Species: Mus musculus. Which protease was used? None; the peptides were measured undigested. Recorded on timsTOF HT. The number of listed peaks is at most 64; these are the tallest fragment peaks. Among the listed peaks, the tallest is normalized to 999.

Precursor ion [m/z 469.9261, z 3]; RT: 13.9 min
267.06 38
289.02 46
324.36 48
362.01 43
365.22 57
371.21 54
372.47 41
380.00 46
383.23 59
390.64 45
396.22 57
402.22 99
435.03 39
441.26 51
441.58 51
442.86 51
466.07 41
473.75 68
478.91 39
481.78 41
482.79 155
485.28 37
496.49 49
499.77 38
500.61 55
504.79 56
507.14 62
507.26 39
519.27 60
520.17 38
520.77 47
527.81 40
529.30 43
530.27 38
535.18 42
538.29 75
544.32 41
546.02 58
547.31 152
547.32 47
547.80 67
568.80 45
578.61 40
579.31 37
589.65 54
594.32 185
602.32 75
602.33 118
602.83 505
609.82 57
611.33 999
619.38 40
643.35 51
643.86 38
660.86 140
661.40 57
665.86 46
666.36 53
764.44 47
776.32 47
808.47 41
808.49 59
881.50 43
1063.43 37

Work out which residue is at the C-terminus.
Lysine, K.

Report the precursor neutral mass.
First m/z − 1.00728, then × 3: 1406.756 Da.

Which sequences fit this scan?
SVQESLERKFGK, probability 0.99

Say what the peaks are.
764.44,y6
482.79,y8^2+ +SL
547.31,y9^2+ +E
611.33,y10^2+ +Q
660.86,y11^2+ +V
602.83,b10^2+
602.33,y10-H2O^2+
520.77,b9-NH3^2+
594.32,b10-NH3^2+

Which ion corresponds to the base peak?
At m/z 611.33 the ion is y10^2+, which denotes the last 10 residues (QESLERKFGK), charge 2+.

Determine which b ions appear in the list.
b10.